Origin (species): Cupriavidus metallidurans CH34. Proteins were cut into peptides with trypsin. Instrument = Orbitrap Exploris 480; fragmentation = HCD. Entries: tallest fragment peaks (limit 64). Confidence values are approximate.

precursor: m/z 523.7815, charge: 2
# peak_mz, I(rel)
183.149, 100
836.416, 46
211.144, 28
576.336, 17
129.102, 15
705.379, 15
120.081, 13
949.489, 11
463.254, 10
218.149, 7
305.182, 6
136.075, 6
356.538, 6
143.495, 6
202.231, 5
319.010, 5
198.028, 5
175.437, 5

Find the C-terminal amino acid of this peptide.
Lysine, K.

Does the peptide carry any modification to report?
Negative.

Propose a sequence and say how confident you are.
PIMELGTSAK (secure)

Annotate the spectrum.
129.10 (y(1)-H2O), 183.15 (a(2)), 211.14 (b(2)), 218.15 (y(2)), 305.18 (y(3)), 463.25 (y(5)), 576.34 (y(6)), 705.38 (y(7)), 836.42 (y(8))

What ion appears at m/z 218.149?
Ion: y(2). m/z: 218.149. Corresponds to the last 2 residues (AK), charge 1+.

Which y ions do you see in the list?
y2, y3, y5, y6, y7 and y8.

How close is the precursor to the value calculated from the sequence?
The calculated m/z comes out at 523.7812, for an error of +0.6 ppm.

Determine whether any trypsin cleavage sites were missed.
Missed sites: 0.